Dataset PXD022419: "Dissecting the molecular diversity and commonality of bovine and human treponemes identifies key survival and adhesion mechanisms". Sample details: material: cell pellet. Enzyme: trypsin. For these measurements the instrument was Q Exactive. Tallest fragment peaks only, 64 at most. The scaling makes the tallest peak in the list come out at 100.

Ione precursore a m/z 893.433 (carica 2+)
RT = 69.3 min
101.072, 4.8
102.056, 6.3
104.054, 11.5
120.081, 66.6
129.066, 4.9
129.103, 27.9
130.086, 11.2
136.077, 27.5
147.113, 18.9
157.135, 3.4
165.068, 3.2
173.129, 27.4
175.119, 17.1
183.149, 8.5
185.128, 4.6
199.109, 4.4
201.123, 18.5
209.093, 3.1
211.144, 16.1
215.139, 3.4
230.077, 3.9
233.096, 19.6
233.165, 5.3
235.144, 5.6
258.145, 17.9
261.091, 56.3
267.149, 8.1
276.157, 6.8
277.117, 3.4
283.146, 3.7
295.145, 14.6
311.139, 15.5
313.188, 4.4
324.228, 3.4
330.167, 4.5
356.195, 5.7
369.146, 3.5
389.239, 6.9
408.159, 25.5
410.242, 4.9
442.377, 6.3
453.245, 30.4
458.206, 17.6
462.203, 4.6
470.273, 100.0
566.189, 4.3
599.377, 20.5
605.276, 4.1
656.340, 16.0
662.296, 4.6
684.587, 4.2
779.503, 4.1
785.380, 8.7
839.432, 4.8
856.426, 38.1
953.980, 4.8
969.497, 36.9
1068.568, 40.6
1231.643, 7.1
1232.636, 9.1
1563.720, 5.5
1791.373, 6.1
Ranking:
1) MEFFYVIAEGEPPTR (confident)
Calculated monoisotopic mass: 1784.8444 Da
Explained intensity: 67%
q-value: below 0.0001
Source protein: DUF342 domain-containing protein (FUT82_06145, A0A0B7GQR1)
Location: 141-155
Observed mass: 1784.851 Da
Annotated peaks: imm. E (102.056); imm. M (104.054); imm. F (120.081); imm. Y (136.077); int(IA-28) (157.135); y1 (175.119); int(IA) (185.128); int(PT) (199.109); a2 (233.096); b2 (261.091); int(FF-28) (267.149); int(EF) (277.117); int(FY-28) (283.146); int(FF) (295.145); int(FY) (311.139); y3-17 (356.195); b3 (408.159); y4-17 (453.245); int(FFY) (458.206); y4 (470.273); y6 (656.340); y7 (785.380); y8 (856.426); y9 (969.497); y10 (1068.568); y11 (1231.643); y11 isotope (1232.636)